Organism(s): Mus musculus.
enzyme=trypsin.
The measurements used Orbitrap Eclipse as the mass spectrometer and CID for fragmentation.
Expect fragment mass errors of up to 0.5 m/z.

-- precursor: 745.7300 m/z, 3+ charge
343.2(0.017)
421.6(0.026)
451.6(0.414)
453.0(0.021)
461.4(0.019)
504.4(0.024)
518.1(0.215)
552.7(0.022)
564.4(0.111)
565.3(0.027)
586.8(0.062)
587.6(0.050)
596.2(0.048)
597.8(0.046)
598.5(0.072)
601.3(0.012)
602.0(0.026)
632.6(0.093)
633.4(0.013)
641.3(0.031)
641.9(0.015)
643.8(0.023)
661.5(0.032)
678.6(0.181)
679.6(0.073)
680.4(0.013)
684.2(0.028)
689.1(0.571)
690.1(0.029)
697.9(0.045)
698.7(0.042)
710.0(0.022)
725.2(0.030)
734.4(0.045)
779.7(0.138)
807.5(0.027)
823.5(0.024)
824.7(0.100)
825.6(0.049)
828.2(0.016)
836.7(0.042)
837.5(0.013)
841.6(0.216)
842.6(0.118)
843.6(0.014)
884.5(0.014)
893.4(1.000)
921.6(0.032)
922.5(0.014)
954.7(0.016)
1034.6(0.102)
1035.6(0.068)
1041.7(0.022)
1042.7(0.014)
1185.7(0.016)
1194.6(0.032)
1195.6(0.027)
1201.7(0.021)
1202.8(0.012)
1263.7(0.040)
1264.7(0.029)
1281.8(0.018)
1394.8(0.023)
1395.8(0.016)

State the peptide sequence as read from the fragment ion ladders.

Since the precursor at m/z 745.7300 has charge 3+, its neutral mass is 2234.168 Da.

y series, read from the C-terminus, beginning at water plus a proton (19.018):
y1 451.6: +432.6 = K(+304.21)
y2 564.4: +112.8 = L/I
y3 678.6: +114.2 = N
y4 841.6: +163.0 = Y
y5 954.7: +113.1 = L/I
y6 1041.7: +87.0 = S
y7 1201.7: +160.0 = C(+57.02)
Step from the final y ion to the whole peptide (MH+): 1033.5 = a gap, left open

Starting from a proton (1.007), the b series reads from the N-terminus:
b? 807.5: +806.5 = a gap, left open
b? 921.6: +114.1 = N
b? 1034.6: +113.0 = L/I
b? 1194.6: +160.0 = C(+57.02)
b? 1394.8: +200.2 = a gap (could be A + E, or L/I + S, or T + V, in either order)

That gives [806.5]NLC(cam)SLYNLK(tmtpro); these steps do not settle the rest. Leu and Ile weigh the same, so both are written L.

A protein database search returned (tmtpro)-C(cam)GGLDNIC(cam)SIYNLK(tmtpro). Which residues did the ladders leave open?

- (tmtpro)-C(cam)GGLD: calculated 806.392, observed 806.5
The peptide's calculated mass is 2234.168 Da.

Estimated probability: 0.99
Peaks accounted for:
- 451.6: y1
- 504.4: b2-H2O
- 518.1: b7++
- 564.4: y2
- 565.3: y2 iso1
- 597.8: b8++
- 632.6: b9-H2O++
- 641.3: b9++
- 661.5: y3-NH3
- 678.6: y3
- 679.6: y3 iso1
- 689.1: b10-H2O++
- 697.9: b10++
- 779.7: b11++
- 807.5: b5
- 823.5: y4-H2O
- 824.7: y4-NH3
- 825.6: y4-NH3 iso1
- 836.7: b12++
- 841.6: y4
- 842.6: y4 iso1
- 893.4: b13++
- 921.6: b6
- 922.5: b6 iso1
- 954.7: y5
- 1034.6: b7
- 1035.6: b7 iso1
- 1041.7: y6
- 1042.7: y6 iso1
- 1194.6: b8
- 1195.6: b8 iso1
- 1201.7: y7
- 1202.8: y7 iso1
- 1263.7: b9-H2O
- 1264.7: b9-H2O iso1
- 1394.8: b10
- 1395.8: b10 iso1